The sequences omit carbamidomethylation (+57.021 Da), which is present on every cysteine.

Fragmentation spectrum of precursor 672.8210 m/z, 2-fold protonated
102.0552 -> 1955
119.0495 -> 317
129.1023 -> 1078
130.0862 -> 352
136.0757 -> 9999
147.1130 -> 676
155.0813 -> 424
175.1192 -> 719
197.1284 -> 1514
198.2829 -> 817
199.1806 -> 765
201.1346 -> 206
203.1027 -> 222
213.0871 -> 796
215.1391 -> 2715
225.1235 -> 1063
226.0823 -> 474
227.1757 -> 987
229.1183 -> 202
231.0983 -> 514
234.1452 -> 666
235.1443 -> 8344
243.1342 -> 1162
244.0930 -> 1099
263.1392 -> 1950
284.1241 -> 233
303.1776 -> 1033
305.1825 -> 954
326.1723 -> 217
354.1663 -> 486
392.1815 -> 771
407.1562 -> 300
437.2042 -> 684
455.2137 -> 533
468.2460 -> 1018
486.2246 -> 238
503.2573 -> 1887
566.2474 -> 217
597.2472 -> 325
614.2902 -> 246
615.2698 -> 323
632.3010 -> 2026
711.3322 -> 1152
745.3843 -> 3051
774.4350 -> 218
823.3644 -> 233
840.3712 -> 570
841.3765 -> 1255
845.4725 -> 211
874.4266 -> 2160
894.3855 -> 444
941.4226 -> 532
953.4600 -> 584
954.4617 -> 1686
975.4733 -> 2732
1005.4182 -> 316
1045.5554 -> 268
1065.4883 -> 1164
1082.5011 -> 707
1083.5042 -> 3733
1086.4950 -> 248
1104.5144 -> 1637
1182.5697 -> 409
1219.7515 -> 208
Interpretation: YVELENEYASK
Estimated confidence: very high
Mods: none
Chemical formula: C60H89N13O22
Calculated monoisotopic mass: 1343.6245 Da
Source protein: pyridoxal 5'-phosphate synthase (PNPO, G4M1K6)
Position in protein: 172-182
Protein's organism: Schistosoma mansoni
Neutral mass: 1343.627 Da
Identified fragments:
m/z 102.0552: imm. E
m/z 129.1023: y1-H2O
m/z 130.0862: y1-NH3
m/z 136.0757: imm. Y
m/z 147.1130: y1
m/z 234.1452: y2
m/z 235.1443: a2
m/z 263.1392: b2
m/z 305.1825: y3
m/z 392.1815: b3
m/z 407.1562: NEY internal
m/z 468.2460: y4
m/z 711.3322: y6
m/z 840.3712: y7
m/z 953.4600: y8
m/z 1082.5011: y9

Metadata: The sample was sourced from Schistosoma mansoni. Sample details: material: esophageal fragment; time: adult, 45 days after mouse infection. The digestion used trypsin.